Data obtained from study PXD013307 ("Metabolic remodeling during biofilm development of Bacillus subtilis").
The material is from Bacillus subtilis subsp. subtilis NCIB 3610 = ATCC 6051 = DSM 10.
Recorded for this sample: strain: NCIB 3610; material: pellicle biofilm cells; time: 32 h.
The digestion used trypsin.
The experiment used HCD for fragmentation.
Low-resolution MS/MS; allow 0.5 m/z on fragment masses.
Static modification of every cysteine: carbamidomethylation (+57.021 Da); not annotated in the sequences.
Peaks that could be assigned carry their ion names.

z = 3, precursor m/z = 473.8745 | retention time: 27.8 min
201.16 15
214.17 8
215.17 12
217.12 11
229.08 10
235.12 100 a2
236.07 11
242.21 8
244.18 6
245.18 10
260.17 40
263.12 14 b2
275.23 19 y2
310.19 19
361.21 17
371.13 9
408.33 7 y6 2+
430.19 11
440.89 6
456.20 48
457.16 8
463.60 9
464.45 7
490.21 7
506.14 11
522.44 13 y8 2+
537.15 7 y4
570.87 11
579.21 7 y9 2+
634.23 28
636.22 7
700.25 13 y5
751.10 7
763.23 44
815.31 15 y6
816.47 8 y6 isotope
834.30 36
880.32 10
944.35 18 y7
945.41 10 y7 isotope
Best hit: DFNVEDYM[+15.9949]DKK
Match confidence: high, 99%
Formula: C61H90N14O23S
Theoretical neutral mass: 1418.6024 Da
Bonds covered: 7 of 10
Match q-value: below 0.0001
Organism: Bacillus subtilis
Observed mass: 1418.602 Da
Order taken from the database: D1-F2, M8-D9